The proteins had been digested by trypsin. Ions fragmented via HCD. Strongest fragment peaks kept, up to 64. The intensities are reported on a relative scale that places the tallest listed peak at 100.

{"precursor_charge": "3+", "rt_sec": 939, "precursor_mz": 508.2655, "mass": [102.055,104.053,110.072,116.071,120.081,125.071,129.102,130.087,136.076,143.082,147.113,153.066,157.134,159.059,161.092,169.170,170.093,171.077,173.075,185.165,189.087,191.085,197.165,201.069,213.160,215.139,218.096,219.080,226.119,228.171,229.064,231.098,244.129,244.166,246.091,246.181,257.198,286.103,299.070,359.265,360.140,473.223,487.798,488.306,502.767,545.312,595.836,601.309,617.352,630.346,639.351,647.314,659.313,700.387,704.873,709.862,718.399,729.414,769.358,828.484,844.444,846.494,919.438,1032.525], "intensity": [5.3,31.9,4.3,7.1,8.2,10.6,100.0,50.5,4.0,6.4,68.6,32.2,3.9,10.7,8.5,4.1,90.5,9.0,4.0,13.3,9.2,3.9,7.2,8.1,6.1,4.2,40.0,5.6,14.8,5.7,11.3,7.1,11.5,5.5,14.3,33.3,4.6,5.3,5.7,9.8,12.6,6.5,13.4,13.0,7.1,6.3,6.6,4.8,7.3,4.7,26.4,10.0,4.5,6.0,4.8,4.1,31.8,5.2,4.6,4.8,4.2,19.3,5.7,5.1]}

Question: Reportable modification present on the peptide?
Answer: Nope.

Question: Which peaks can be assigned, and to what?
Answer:
129.102 y1-18
147.113 y1
130.087 y1-17
218.096 a2
246.181 y2
104.053 immonium M
718.399 y6
639.351 y11^2
846.494 y7
246.091 b2
487.798 y8^2
185.165 internal-IV-28
488.306 y4
360.140 internal-TEE
244.129 internal-DK
229.064 b2-17
359.265 y3
189.087 internal-ST
171.077 internal-ST-18
161.092 internal-ST-28
201.069 internal-MS-18
617.352 y5
231.098 internal-TE
595.836 y10^2
473.223 internal-TEEI
545.312 y9^2
213.160 internal-IV
700.387 y6-18
228.171 y2-18
219.080 internal-MS
102.055 immonium E
704.873 y12^2
828.484 y7-18
630.346 y11-18^2
257.198 internal-KK
191.085 internal-MS-28

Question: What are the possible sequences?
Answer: NMSTDKKTEEIVK
Confidence in the match: high, 99%

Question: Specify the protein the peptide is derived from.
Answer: Acyl-coenzyme A diphosphatase NUDT19 (Nudt19, P11930), residues 301 to 313.

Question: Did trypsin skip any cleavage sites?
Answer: 2; cleavage was missed after K6 and K7.

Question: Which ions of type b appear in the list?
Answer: b2.

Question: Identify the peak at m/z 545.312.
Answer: The annotation at m/z 545.312 is y9^2, which stands for the last 9 residues (DKKTEEIVK), charge 2+.